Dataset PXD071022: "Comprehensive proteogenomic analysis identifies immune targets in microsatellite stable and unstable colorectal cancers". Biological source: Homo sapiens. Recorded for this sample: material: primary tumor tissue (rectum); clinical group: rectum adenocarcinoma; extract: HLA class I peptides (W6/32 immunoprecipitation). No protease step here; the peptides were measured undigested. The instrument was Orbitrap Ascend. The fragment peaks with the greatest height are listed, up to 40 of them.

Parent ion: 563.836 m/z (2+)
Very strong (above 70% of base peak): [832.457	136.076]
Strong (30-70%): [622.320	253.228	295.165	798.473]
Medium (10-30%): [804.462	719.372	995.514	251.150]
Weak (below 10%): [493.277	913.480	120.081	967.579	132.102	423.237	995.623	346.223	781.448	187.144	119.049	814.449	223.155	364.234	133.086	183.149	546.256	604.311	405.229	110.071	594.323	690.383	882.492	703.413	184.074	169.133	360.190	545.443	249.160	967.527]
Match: MPNAVQKLLL
Confidence: 90%
Runners-up: none close
Explained intensity: 3% | Backbone bonds with an ion: 3 of 9 | From protein: HMG box-containing protein 1 (HBP1, O60381) | Residues: 10-19 | Measured neutral mass: 1125.657 Da | Order not shown by the fragments: P2-L8
Identified fragments:
132.102,y1+
995.623,y9+
882.492,b8+
Probable second peptide in the scan: HLLEEPIYL (2+, m/z 563.81): b2+ 251.150, y2+ 295.165, b3+ 364.234, b4+ 493.277, b5+ 622.320, b6+ 719.372, b7+ 832.457, b8+ 995.514